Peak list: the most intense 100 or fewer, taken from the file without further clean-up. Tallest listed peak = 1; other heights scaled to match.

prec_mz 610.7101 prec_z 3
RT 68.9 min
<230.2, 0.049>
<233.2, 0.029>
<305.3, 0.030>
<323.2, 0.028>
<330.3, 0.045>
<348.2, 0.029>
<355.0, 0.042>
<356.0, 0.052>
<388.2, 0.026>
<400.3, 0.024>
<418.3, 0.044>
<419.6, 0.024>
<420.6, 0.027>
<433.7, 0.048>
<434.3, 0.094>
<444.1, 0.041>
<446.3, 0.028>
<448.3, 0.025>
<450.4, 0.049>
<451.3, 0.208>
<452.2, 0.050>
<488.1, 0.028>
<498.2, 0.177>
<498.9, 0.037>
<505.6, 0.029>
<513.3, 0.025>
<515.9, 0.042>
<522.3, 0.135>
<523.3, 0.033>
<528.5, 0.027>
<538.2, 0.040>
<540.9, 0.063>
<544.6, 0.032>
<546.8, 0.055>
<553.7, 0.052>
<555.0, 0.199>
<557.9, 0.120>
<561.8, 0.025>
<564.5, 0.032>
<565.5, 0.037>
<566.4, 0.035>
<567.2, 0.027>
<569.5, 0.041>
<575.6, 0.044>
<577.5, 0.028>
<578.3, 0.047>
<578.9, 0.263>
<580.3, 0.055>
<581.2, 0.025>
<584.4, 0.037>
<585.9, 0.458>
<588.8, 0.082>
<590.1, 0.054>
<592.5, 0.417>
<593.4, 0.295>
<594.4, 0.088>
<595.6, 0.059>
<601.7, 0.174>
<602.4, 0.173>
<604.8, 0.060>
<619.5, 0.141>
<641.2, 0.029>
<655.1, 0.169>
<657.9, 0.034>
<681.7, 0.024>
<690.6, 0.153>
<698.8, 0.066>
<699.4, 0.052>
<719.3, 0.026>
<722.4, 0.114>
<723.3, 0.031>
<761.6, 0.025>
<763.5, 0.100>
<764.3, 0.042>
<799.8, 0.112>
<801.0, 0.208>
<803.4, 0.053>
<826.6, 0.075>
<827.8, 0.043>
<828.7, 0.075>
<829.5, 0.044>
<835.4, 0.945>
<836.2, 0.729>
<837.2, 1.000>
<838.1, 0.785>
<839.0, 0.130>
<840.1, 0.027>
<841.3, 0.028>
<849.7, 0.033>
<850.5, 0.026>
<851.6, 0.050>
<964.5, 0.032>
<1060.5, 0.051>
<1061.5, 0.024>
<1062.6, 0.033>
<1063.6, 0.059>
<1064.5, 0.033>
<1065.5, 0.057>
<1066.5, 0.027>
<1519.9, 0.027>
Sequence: (tmtpro)-EK(tmtpro)ELEAAK(tmtpro)
Confidence in the match: 0.99
Elemental formula: C63[13C]21H143N13[15N]6O24
Calculated mass: 1829.1080 Da
Matched intensity: 28%
Cleavages seen: 7 of 7
Species: Homo sapiens
Residues whose order the peaks leave open: none
Fragment ions: 835.4 y5 | 593.4 y3 | 451.3 y1 | 555.0 b4(2+) | 498.2 b3(2+) | 655.1 b6(2+) | 690.6 b7(2+) | 619.5 b5(2+) | 522.3 y2 | 722.4 y4 | 434.3 b1 | 594.4 y3 13C | 452.2 y1 13C | 418.3 y5(2+) | 523.3 y2 13C | 964.5 y6 | 723.3 y4 13C

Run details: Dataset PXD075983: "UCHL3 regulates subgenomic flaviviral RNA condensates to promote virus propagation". Biological source: Homo sapiens. Biotin-labelled proteins captured on streptavidin magnetic beads, eluted by boiling, digested, TMT labelled, peptides fractionated; LC-MS/MS on Q Exactive Orbitrap. Sample details: strain: HEK293; material: streptavidin pulldown of cell lysate; extract: biotinylated proteins (BASU proximity labelling, streptavidin enrichment); mixed conditions: ZIKV sfRNA-BoxB or control RNA motif, Zika virus or mock infection. Enzymatic digestion was performed using trypsin. Recorded with CID fragmentation (instrument: Q Exactive HF). Fragment m/z values are accurate only to about 0.5.